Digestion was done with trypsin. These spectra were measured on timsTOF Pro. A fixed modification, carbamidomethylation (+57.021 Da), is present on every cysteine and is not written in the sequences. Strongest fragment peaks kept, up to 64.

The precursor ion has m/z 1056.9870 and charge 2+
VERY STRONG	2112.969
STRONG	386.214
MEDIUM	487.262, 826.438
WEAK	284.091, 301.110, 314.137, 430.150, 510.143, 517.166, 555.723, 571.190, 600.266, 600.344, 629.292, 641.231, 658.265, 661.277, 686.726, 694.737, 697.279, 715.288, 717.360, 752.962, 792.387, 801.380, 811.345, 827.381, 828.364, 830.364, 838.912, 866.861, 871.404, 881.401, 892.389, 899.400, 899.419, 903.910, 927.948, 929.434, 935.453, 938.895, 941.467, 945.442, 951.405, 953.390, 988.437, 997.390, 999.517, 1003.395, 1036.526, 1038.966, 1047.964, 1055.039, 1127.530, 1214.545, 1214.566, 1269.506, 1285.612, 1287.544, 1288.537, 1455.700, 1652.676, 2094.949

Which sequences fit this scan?
DEGQDLGLASDADPELTPGGR (99%)

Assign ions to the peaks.
386.214 = y4+ | 487.262 = y5+ | 600.344 = y6+ | 826.438 = y8+ | 941.467 = y9+ | 1127.530 = y11+ | 1214.566 = y12+ | 1285.612 = y13+ | 1455.700 = y15+ | 430.150 = b4+ | 658.265 = b6+ | 715.288 = b7+ | 828.364 = b8+ | 899.419 = b9+ | 1287.544 = b13+ | 284.091 = b3-H2O+ | 641.231 = b6-NH3+ | 697.279 = b7-H2O+ | 811.345 = b8-NH3+ | 881.401 = b9-H2O+ | 1269.506 = b13-H2O+ | 2112.969 = prec+ | 1288.537 = b13+ 13C

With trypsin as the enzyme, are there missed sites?
There are none.

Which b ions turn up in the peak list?
b4, b6, b7, b8, b9 and b13.

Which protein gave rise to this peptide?
HATPase superfamily protein (CCNA_01083, A0A0H3C7A1), residues 114 to 134.

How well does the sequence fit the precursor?
That is an error of -0.6 ppm, since the calculated m/z is 1056.9876.